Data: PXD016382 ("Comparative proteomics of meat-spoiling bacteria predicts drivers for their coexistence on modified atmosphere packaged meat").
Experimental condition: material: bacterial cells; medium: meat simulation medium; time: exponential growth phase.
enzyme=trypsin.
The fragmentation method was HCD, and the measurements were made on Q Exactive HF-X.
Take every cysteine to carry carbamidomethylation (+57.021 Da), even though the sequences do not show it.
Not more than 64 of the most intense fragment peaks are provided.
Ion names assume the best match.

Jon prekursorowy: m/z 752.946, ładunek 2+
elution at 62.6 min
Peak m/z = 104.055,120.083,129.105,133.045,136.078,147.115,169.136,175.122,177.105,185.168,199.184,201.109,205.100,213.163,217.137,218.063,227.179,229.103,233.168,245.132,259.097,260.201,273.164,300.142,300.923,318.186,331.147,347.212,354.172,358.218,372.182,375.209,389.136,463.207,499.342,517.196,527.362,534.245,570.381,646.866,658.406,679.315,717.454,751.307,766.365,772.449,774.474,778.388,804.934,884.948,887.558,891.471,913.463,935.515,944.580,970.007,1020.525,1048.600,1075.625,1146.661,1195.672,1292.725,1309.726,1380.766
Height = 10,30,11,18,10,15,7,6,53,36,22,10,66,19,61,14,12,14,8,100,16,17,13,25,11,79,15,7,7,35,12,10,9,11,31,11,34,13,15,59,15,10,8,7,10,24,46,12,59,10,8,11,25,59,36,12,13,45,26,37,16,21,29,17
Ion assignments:
- 935.515: y8
- 646.866: y11^2+
- 1048.600: y9
- 185.168: a2
- 358.218: int PFI
- 527.362: y5
- 120.083: Imm-F
- 300.142: int MPA
- 772.449: y7
- 1292.725: y11
- 213.163: b2
- 260.201: y2
- 1195.672: y10
- 147.115: y1
- 658.406: y6
- 129.105: y1-H2O
- 766.365: int PFIYNM
- 136.078: Imm-Y
- 104.055: Imm-M
Interpretation: IVPFIYNMPAVLK - very strong
Mods: none
Formula: C74H117N15O16S
Monoisotopic mass: 1503.8523 Da
Precursor neutral mass: 1503.877 Da
Order not shown by the fragments: I1-V2, P9-V11